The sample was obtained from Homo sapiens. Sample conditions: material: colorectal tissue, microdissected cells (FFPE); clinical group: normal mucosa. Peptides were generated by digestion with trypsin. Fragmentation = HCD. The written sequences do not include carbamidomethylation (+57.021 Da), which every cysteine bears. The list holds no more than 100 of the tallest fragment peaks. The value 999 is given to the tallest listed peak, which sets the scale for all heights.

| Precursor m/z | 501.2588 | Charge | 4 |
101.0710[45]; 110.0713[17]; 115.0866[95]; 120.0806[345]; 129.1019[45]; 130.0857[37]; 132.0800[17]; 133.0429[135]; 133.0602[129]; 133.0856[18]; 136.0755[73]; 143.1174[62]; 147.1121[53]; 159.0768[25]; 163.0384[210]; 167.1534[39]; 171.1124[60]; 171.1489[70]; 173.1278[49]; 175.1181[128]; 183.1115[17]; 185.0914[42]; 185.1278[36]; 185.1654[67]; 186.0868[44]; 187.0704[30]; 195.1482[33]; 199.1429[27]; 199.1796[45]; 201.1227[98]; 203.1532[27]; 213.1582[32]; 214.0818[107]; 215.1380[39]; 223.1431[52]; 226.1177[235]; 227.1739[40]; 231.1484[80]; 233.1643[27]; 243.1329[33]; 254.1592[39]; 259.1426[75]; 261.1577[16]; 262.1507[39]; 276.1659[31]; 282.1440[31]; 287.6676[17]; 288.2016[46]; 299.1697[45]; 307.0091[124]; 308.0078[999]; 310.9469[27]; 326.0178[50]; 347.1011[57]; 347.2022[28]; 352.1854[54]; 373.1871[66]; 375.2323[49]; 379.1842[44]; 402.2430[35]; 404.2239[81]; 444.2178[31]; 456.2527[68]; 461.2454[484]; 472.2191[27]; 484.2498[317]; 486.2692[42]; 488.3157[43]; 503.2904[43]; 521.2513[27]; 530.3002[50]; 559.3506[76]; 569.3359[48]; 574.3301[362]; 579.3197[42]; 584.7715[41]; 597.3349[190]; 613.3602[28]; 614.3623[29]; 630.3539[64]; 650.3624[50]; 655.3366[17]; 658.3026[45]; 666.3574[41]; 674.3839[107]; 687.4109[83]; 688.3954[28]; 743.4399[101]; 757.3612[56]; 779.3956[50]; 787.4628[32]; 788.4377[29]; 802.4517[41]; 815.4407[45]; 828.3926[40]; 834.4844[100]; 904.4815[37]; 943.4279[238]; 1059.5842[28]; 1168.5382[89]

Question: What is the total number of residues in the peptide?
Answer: Length: 18 residues.

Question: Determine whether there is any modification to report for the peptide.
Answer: No, nothing to report.

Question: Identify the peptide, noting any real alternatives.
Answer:
#1 RPTEICADPQFIIGGATR	0.99

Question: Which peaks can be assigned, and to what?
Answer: [(175.1181, "y1"), (276.1659, "y2"), (347.2022, "y3"), (404.2239, "y4"), (461.2454, "y5"), (574.3301, "y6"), (287.6676, "y6++"), (687.4109, "y7"), (834.4844, "y8"), (1059.5842, "y10"), (530.3002, "y10++"), (254.1592, "b2"), (484.2498, "b4"), (597.3349, "b5"), (299.1697, "b5++"), (757.3612, "b6"), (379.1842, "b6++"), (828.3926, "b7"), (943.4279, "b8"), (472.2191, "b8++"), (1168.5382, "b10"), (584.7715, "b10++"), (658.3026, "b11++"), (259.1426, "y2-NH3"), (444.2178, "y5-NH3"), (579.3197, "b5-H2O"), (456.2527, "a4"), (569.3359, "a5"), (186.0868, "int(GGA)"), (347.1011, "int(CAD)"), (373.1871, "int(PQF)"), (486.2692, "int(PQFI)"), (101.0710, "immonium Q"), (120.0806, "immonium F"), (133.0429, "immonium C(cam)")]

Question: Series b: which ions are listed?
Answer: b2, b4, b5, b6, b7, b8, b10 and b11.